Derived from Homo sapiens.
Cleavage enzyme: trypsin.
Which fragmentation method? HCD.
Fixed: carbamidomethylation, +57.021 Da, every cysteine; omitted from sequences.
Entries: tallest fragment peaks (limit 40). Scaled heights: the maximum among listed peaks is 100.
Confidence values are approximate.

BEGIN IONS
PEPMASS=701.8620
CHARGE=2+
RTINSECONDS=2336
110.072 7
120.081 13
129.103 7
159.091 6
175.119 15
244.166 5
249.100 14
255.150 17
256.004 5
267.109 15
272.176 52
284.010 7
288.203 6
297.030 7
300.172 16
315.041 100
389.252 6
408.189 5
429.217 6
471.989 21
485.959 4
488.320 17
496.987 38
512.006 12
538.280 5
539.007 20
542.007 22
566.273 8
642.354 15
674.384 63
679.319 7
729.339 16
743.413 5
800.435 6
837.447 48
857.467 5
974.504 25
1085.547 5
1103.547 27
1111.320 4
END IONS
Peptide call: WIEHYGEVTIR (99%)
Modifications: none; Molecular formula: C65H95N17O18; Theoretical neutral mass: 1401.7041 Da; Explained intensity: 52%; Backbone bonds with an ion: 8 of 10; Order not fixed by the main ion series: W1-I2, G6-E7
Fragment matches: 674.38 = y6 | 272.18 = a2 | 837.45 = y7 | 1103.55 = y9 | 974.50 = y8 | 488.32 = y4 | 729.34 = b5 | 300.17 = b2 | 175.12 = y1 | 267.11 = EH internal | 249.10 = EH-18 internal | 566.27 = b4 | 110.07 = Imm-H | 288.20 = y2 | 159.09 = Imm-W | 389.25 = y3 | 429.22 = b3 | 1085.55 = y9-18 | 538.28 = a4